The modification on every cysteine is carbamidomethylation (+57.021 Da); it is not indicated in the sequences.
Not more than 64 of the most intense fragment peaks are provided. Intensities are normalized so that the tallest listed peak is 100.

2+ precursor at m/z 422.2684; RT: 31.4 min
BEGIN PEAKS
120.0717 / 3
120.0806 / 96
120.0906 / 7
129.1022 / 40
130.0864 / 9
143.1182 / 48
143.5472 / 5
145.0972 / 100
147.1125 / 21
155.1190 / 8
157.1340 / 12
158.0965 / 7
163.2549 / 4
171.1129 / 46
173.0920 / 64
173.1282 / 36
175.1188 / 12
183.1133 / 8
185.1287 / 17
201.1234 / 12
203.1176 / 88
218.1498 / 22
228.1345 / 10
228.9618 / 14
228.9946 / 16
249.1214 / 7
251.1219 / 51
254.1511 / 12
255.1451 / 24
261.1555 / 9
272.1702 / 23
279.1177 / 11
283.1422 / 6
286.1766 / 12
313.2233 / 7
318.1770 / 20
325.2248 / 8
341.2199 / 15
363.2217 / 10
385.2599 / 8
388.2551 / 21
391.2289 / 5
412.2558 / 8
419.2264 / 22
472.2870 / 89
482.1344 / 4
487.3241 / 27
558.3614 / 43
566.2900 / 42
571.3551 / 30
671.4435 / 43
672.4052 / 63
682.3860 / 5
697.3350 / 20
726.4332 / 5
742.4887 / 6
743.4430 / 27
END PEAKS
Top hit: TALAVGIAK
Estimated confidence: firm
Other possibilities: none found
Precursor error: -0.4 ppm
Precursor neutral mass: 842.522 Da
Ion assignments: y1 = 147.1125, y2 = 218.1498, y4 = 388.2551, y5 = 487.3241, y6 = 558.3614, y7 = 671.4435, y8 = 742.4887, b2 = 173.0920, b3 = 286.1766, y1-18 = 129.1022, y1-17 = 130.0864, y2-17 = 201.1234, y3-18 = 313.2233, a2 = 145.0972, internal AVG = 228.1345, internal LAVG = 341.2199
Probably mixed in: VATVSLPR [z=2] - b2 = 171.1129, y1 = 175.1188, y2 = 272.1702, y4 = 472.2870, y5 = 571.3551, y6 = 672.4052, y7 = 743.4430

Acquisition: Sample conditions: organism: Metallosphaera javensis; material: whole cells; treatment: none (host monoculture). The protease here was trypsin. Acquisition: HCD on Orbitrap Exploris 480.